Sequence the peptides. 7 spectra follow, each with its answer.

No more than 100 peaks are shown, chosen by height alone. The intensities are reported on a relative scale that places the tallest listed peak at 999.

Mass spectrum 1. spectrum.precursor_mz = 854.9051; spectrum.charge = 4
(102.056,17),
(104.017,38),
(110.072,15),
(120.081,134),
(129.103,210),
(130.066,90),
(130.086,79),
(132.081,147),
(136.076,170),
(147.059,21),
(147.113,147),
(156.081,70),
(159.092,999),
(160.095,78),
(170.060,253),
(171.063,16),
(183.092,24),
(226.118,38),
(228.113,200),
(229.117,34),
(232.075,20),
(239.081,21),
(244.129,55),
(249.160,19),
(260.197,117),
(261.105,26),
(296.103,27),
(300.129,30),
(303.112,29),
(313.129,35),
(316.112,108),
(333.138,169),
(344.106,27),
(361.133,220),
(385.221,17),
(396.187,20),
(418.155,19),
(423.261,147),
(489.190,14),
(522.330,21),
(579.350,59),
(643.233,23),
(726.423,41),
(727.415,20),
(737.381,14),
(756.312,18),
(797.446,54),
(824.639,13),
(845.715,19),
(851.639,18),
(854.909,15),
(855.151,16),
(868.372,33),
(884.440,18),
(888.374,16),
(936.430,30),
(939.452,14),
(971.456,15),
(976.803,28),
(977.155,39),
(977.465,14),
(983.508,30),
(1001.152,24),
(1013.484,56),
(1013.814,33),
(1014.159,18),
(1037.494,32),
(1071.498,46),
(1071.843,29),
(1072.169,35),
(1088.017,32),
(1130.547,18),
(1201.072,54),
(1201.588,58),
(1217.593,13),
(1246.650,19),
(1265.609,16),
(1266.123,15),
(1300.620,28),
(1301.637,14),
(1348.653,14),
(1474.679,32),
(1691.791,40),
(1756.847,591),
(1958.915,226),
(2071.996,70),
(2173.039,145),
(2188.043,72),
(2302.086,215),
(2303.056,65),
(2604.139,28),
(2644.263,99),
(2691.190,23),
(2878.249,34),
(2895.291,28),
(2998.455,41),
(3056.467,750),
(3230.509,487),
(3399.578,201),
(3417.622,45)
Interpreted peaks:
m/z 147.11: y1 +K
m/z 260.20: y2 +I
m/z 423.26: y3 +Y
m/z 522.33: y4 +V
m/z 579.35: y5 +G
m/z 726.42: y6 +F
m/z 797.45: y7 +A
m/z 983.51: y9 +GE
m/z 1348.65: y12 +MSF
m/z 1756.85: y15 +HRD
m/z 936.43: y16^2 +D
m/z 1958.92: y17 +S
m/z 2072.00: y18 +L
m/z 2173.04: y19 +T
m/z 2302.09: y20 +E
m/z 1201.07: y21^2 +V
m/z 2644.26: y23 +DK
m/z 976.80: y26^3 +NGI
m/z 3056.47: y28 +GA
m/z 3230.51: y29 +C[+71.0371]
m/z 361.13: b2 +WC[+71.0371]
m/z 418.16: b3 +G
m/z 489.19: b4 +A
m/z 888.37: b8
m/z 977.47: b17^2
m/z 2691.19: b24
m/z 2895.29: b26 +FG
m/z 129.10: y1-H2O
m/z 130.09: y1-NH3
m/z 971.46: y17-NH3^2
m/z 643.23: b6-NH3
m/z 756.31: b7-NH3
m/z 2878.25: b26-NH3
m/z 333.14: a2
m/z 854.91: parent^4
m/z 229.12: int ID
m/z 232.08: int C[+71.0371]G
m/z 244.13: int DK
m/z 300.13: int GANG
m/z 303.11: int C[+71.0371]GA
m/z 102.06: imm. E
m/z 110.07: imm. H
m/z 120.08: imm. F
m/z 136.08: imm. Y
m/z 159.09: imm. W
m/z 160.10: imm. W+i
Best match: WC[+71.0371]GANGIDKVETLSDHRDMSFGEAFGVYIK
Estimated confidence: strong
Runners-up: none

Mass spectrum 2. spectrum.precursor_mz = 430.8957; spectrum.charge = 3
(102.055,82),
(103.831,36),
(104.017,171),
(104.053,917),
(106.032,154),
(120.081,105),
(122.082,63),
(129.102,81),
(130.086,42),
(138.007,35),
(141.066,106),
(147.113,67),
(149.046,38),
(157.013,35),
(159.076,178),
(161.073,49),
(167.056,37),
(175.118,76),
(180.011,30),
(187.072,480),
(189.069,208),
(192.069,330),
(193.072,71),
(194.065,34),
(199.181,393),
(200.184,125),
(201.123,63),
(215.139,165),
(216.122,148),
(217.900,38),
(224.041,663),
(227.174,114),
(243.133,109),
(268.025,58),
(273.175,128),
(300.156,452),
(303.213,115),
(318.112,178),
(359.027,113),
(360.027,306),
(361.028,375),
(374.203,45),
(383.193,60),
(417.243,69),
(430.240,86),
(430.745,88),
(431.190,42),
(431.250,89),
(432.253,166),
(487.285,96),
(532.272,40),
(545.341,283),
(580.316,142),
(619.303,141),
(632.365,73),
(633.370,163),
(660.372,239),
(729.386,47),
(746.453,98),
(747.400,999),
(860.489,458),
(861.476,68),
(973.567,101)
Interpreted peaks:
m/z 147.11: y1 +K
m/z 303.21: y2 +R
m/z 545.34: y4 +LE
m/z 273.18: y4^2
m/z 660.37: y5 +D
m/z 747.40: y6 +S
m/z 374.20: y6^2
m/z 860.49: y7 +L
m/z 973.57: y8 +L
m/z 487.29: y8^2
m/z 580.32: y10^2 +GE
m/z 189.07: b2 +MG
m/z 318.11: b3 +E
m/z 129.10: y1-H2O
m/z 130.09: y1-NH3
m/z 729.39: y6-H2O
m/z 161.07: a2
m/z 159.08: int GE-CO
m/z 187.07: int GE
m/z 199.18: int LL-CO
m/z 201.12: int LS
m/z 215.14: int EL-CO
m/z 227.17: int LL
m/z 243.13: int EL
m/z 300.16: int GEL
m/z 102.06: imm. E
m/z 104.05: imm. M
m/z 200.18: int LL-CO+i
Best match: MGELLSDLERK
Estimated confidence: very strong
Runners-up: none

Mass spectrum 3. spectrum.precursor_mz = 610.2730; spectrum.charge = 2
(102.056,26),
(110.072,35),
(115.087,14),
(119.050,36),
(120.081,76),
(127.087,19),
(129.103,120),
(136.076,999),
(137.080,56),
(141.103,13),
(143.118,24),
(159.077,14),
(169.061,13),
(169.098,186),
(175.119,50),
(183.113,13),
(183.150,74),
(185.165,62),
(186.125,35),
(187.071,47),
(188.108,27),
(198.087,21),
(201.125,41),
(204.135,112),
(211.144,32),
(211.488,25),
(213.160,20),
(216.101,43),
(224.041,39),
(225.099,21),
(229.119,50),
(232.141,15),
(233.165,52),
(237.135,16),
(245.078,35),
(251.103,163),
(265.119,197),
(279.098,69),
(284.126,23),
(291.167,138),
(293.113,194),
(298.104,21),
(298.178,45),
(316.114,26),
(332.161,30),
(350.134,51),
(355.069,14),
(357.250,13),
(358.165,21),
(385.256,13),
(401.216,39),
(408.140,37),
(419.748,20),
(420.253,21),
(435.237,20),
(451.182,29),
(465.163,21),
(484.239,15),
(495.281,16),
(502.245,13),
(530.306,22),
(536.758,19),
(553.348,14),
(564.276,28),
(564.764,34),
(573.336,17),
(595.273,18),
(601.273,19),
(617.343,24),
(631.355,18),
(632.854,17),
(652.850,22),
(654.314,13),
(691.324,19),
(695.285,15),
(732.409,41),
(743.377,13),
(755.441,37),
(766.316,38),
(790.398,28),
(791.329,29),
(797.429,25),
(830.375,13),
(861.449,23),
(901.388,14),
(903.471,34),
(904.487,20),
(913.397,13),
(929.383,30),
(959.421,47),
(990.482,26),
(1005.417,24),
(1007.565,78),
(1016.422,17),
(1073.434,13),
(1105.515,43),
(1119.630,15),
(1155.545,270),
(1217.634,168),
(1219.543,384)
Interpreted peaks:
m/z 204.14: y2 +GK
m/z 291.17: y3 +S
m/z 654.31: y6 +EAY
m/z 536.76: y9^2 +RFD
m/z 695.29: b5
m/z 766.32: b6 +A
m/z 929.38: b7 +Y
m/z 1016.42: b8 +S
m/z 1073.43: b9 +G
m/z 129.10: y1-H2O
m/z 186.13: y2-H2O
m/z 502.25: b4-CH4SO
m/z 901.39: a7
m/z 601.27: parent-H2O^2
m/z 1219.54: parent
m/z 298.10: int DEA-H2O
m/z 316.11: int DEA
m/z 451.18: int EAYS
m/z 102.06: imm. E
m/z 120.08: imm. F
m/z 136.08: imm. Y
m/z 137.08: imm. Y+i
Best match: M(+15.99)RFDEAYSGK
Estimated confidence: very strong
Runners-up: none

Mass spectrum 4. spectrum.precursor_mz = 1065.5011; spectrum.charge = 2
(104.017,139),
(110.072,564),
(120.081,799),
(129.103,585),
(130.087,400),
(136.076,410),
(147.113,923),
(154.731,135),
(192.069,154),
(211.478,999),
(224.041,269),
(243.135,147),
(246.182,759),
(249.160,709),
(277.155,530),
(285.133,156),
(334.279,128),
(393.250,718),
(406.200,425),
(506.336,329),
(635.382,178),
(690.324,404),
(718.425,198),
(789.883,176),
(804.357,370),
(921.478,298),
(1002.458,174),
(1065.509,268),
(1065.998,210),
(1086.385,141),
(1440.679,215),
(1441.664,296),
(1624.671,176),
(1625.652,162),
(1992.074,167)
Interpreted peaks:
m/z 147.11: y1 +K
m/z 246.18: y2 +V
m/z 393.25: y3 +F
m/z 506.34: y4 +I
m/z 635.38: y5 +E
m/z 921.48: y8 +NGD
m/z 1440.68: y12
m/z 277.16: b2 +YL
m/z 406.20: b3 +E
m/z 690.32: b5 +FH
m/z 1624.67: b13
m/z 129.10: y1-H2O
m/z 130.09: y1-NH3
m/z 249.16: a2
m/z 1065.51: parent^2
m/z 243.14: int LE
m/z 285.13: int FH
m/z 110.07: imm. H
m/z 120.08: imm. F
m/z 136.08: imm. Y
Best match: YLEFHNQYNNGDEIFVK
Estimated confidence: very strong
Runners-up: none

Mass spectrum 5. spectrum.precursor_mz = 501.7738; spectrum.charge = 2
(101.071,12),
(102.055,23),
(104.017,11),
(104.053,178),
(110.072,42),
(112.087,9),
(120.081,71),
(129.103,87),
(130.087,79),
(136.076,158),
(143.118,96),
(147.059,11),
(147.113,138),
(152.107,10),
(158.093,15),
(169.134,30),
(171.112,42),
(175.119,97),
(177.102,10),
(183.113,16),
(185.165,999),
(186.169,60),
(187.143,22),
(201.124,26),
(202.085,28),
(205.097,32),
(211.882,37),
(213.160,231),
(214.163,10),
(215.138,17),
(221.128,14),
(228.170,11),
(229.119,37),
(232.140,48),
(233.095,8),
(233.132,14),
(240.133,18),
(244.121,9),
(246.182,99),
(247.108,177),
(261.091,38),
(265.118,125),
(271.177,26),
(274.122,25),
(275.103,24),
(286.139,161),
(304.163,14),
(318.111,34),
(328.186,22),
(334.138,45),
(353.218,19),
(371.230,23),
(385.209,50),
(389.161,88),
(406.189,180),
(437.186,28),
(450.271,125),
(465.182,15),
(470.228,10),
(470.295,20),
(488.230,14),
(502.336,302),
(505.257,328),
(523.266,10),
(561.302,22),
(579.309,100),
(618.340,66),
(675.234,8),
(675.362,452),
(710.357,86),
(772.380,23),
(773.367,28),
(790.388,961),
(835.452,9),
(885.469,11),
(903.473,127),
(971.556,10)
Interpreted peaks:
m/z 175.12: y1 +R
m/z 232.14: y2 +G
m/z 406.19: y3 +C[+71.0371]
m/z 505.26: y4 +V
m/z 618.34: y5 +L
m/z 675.36: y6 +G
m/z 790.39: y7 +D
m/z 903.47: y8 +L
m/z 213.16: b2 +VL
m/z 328.19: b3 +D
m/z 385.21: b4 +G
m/z 158.09: y1-NH3
m/z 389.16: y3-NH3
m/z 488.23: y4-NH3
m/z 772.38: y7-H2O
m/z 773.37: y7-NH3
m/z 885.47: y8-H2O
m/z 185.17: a2
m/z 143.12: int GL-CO
m/z 171.11: int GL
m/z 201.12: int LD-CO
m/z 229.12: int LD
m/z 274.12: int VC[+71.0371]
m/z 286.14: int LDG
m/z 112.09: imm. R-NH3
m/z 186.17: a2+i
m/z 214.16: b2+i
Best match: VLDGLVC[+71.0371]GR
Estimated confidence: strong
Runners-up: none

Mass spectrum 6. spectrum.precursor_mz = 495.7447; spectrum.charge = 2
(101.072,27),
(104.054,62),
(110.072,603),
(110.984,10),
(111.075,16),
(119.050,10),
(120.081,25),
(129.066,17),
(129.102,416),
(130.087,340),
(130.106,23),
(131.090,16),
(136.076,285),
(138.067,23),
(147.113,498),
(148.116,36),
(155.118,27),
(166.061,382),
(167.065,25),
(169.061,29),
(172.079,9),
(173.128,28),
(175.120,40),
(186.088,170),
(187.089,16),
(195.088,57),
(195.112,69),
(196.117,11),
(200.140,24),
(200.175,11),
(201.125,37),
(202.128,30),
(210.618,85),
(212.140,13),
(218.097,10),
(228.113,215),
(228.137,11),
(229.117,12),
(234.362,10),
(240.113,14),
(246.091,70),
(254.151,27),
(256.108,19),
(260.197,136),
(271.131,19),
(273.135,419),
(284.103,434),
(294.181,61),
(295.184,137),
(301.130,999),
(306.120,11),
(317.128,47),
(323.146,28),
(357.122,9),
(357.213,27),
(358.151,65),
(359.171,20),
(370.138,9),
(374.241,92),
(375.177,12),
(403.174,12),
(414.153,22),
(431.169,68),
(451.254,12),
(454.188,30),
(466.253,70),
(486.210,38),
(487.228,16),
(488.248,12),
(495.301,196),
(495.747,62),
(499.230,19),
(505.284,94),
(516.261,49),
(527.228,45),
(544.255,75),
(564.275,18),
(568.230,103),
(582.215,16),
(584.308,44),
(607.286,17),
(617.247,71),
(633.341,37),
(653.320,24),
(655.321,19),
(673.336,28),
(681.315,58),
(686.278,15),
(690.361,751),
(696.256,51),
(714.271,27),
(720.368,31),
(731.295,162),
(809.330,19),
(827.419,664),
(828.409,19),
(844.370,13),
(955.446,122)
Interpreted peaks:
m/z 147.11: y1 +K
m/z 260.20: y2 +I
m/z 374.24: y3 +N
m/z 505.28: y4 +M
m/z 633.34: y5 +Q
m/z 690.36: y6 +G
m/z 827.42: y7 +H
m/z 301.13: b2 +YH
m/z 358.15: b3 +G
m/z 486.21: b4 +Q
m/z 617.25: b5 +M
m/z 731.30: b6 +N
m/z 844.37: b7 +I
m/z 129.10: y1-H2O
m/z 130.09: y1-NH3
m/z 357.21: y3-NH3
m/z 488.25: y4-NH3
m/z 673.34: y6-NH3
m/z 714.27: b6-NH3
m/z 273.14: a2
m/z 487.23: parent-NH3^2
m/z 495.75: parent^2
m/z 186.09: int GQ
m/z 195.09: int HG
m/z 218.10: int MN-CO
m/z 246.09: int MN
m/z 317.13: int GQM
m/z 323.15: int HGQ
m/z 431.17: int GQMN
m/z 454.19: int HGQM
m/z 101.07: imm. Q
m/z 104.05: imm. M
m/z 110.07: imm. H
m/z 136.08: imm. Y
m/z 111.08: imm. H+i
m/z 130.11: y1-H2O+i
m/z 131.09: y1-NH3+i
m/z 148.12: y1+i
m/z 187.09: int GQ+i
Best match: YHGQMNIK
Estimated confidence: very strong
Runners-up: none

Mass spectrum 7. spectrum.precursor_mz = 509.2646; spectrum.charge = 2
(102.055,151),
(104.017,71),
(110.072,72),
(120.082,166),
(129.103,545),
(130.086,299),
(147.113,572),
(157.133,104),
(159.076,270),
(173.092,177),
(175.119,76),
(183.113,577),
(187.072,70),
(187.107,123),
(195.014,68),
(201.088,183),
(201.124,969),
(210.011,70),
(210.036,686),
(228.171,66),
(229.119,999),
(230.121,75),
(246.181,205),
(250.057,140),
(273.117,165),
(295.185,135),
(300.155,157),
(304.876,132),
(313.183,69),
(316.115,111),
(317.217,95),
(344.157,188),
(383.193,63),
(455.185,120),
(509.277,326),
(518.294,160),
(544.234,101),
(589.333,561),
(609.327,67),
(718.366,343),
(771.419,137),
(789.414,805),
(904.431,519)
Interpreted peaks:
m/z 147.11: y1 +K
m/z 246.18: y2 +V
m/z 317.22: y3 +A
m/z 518.29: y5 +SN
m/z 589.33: y6 +A
m/z 718.37: y7 +E
m/z 789.41: y8 +A
m/z 904.43: y9 +D
m/z 229.12: b2 +LD
m/z 300.16: b3 +A
m/z 129.10: y1-H2O
m/z 130.09: y1-NH3
m/z 228.17: y2-H2O
m/z 201.12: a2
m/z 159.08: int AS
m/z 173.09: int AE-CO
m/z 187.07: int DA
m/z 201.09: int AE
m/z 273.12: int ASN
m/z 316.12: int DAE
m/z 344.16: int ASNA
m/z 102.06: imm. E
m/z 230.12: b2+i
Best match: LDAEASNAVK
Estimated confidence: very strong
Runners-up: none

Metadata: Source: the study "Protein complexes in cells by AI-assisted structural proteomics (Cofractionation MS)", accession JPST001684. The biological material was derived from Bacillus subtilis subsp. subtilis str. 168. Proteins were proteolysed with trypsin. The instrument used was Q Exactive.